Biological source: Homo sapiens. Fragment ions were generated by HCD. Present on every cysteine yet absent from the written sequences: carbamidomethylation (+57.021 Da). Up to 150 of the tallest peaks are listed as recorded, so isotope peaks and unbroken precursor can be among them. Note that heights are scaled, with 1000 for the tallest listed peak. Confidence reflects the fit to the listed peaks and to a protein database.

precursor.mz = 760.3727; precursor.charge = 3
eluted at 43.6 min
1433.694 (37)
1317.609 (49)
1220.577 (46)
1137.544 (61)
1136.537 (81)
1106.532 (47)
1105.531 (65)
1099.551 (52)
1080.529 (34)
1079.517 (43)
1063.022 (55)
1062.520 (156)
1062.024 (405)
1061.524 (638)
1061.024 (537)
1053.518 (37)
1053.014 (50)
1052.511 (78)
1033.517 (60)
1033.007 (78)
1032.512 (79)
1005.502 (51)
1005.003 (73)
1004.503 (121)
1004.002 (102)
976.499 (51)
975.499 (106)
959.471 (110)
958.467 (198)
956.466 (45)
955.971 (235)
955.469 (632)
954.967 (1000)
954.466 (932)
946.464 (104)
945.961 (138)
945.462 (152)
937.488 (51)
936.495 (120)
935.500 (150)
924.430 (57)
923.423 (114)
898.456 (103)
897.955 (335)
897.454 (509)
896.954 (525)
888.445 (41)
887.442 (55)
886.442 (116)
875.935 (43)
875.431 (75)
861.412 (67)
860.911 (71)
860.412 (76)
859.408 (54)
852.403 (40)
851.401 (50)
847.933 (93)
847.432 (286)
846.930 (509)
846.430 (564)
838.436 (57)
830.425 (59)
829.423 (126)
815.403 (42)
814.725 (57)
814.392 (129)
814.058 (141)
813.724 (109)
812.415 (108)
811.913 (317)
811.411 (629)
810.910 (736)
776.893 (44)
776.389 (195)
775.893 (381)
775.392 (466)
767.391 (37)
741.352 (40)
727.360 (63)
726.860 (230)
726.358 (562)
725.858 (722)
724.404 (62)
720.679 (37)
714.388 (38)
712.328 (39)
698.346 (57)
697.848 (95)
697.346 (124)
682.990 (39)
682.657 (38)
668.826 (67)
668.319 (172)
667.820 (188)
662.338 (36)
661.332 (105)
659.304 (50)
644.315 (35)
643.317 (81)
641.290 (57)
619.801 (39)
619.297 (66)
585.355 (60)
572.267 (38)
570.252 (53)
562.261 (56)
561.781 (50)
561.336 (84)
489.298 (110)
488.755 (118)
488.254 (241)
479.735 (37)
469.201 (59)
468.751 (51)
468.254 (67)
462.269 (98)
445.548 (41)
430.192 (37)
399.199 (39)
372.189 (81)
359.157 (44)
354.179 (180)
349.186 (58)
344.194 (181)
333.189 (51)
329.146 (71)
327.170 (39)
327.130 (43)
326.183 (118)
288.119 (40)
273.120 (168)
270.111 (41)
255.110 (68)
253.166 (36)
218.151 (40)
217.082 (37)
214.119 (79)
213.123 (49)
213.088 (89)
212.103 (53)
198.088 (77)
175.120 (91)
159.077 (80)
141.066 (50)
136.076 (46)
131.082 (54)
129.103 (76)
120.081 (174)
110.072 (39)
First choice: GTGGVDTAAVADVYDISNIDRIG, probability 90%
Cleavages seen: 10 of 22
From protein: Creatine kinase S-type, mitochondrial (CKMT2, P17540)
Order taken from the database: G1-T2, A11-S17, N18-G23
Fragment matches:
131.08 a(2)
136.08 immonium Y
141.07 b(2)-H2O
159.08 b(2)
198.09 b(3)-H2O
214.12 internal GGV
217.08 internal DT
255.11 b(4)-H2O
273.12 b(4)
288.12 internal DTA
329.15 internal GGVD
344.19 y(6)++
354.18 b(5)-H2O
359.16 internal DTAA
372.19 b(5)
430.19 internal DISN
469.20 b(6)-H2O
570.25 b(7)-H2O
641.29 b(8)-H2O
659.30 b(8)
712.33 b(9)-H2O
725.86 y(13)++
726.36 y(13)++ 13C
726.86 y(13)++ 13C2
727.36 y(13)++ 13C3
775.39 y(14)++
775.89 y(14)++ 13C
776.39 y(14)++ 13C2
776.89 y(14)++ 13C3
810.91 y(15)++
811.41 y(15)++ 13C
811.91 y(15)++ 13C2
812.42 y(15)++ 13C3
846.43 y(16)++
846.93 y(16)++ 13C
847.43 y(16)++ 13C2
847.93 y(16)++ 13C3
896.95 y(17)++
897.45 y(17)++ 13C
897.96 y(17)++ 13C2
898.46 y(17)++ 13C3
945.46 y(18)-H2O++
945.96 y(18)-H2O++ 13C
946.46 y(18)-H2O++ 13C2
954.47 y(18)++
954.97 y(18)++ 13C
955.47 y(18)++ 13C2
955.97 y(18)++ 13C3
1004.00 y(19)++
1004.50 y(19)++ 13C
1005.00 y(19)++ 13C2
1005.50 y(19)++ 13C3
1032.51 y(20)++
1033.01 y(20)++ 13C
1033.52 y(20)++ 13C2
1052.51 y(21)-NH3++
1053.01 y(21)-NH3++ 13C
1053.52 y(21)-NH3++ 13C2
1061.02 y(21)++
1061.52 y(21)++ 13C
1062.02 y(21)++ 13C2
1062.52 y(21)++ 13C3
1433.69 y(13)-NH3